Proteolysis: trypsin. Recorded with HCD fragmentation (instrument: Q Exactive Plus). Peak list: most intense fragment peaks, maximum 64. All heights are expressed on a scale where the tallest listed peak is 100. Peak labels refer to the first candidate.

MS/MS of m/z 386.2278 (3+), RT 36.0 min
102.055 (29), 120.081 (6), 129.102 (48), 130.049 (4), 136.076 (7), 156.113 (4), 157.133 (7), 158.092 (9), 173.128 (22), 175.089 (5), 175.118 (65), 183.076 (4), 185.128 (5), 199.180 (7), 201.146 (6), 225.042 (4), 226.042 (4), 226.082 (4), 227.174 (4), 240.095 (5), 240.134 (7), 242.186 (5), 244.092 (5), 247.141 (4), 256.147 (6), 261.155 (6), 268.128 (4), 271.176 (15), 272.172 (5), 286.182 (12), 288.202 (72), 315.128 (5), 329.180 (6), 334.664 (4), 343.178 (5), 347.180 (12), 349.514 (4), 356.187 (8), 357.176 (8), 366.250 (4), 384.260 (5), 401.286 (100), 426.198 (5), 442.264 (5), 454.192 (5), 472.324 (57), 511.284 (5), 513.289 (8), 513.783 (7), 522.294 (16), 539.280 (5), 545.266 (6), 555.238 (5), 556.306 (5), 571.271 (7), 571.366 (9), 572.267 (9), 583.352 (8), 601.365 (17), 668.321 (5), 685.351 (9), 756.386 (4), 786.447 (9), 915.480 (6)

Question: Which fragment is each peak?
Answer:
m/z 175.118: y1+
m/z 288.202: y2+
m/z 401.286: y3+
m/z 201.146: y3++
m/z 472.324: y4+
m/z 601.365: y5+
m/z 786.447: y7+
m/z 915.480: y8+
m/z 522.294: y9++
m/z 242.186: b2+
m/z 442.264: b4+
m/z 556.306: b5+
m/z 685.351: b6+
m/z 343.178: b6++
m/z 756.386: b7+
m/z 158.092: y1-NH3+
m/z 271.176: y2-NH3+
m/z 384.260: y3-NH3+
m/z 583.352: y5-H2O+
m/z 513.289: y9-H2O++
m/z 513.783: y9-NH3++
m/z 539.280: b5-NH3+
m/z 668.321: b6-NH3+
m/z 334.664: b6-NH3++
m/z 157.133: int(AL-CO)
m/z 185.128: int(AL)
m/z 199.180: int(LL-CO)
m/z 226.082: int(NE-H2O)
m/z 227.174: int(LL)
m/z 244.092: int(NE)
m/z 315.128: int(EAN)
m/z 329.180: int(KEA)
m/z 102.055: E immonium

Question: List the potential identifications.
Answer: IKEANEALLR
Probability correct: 99%
Other candidates: nothing close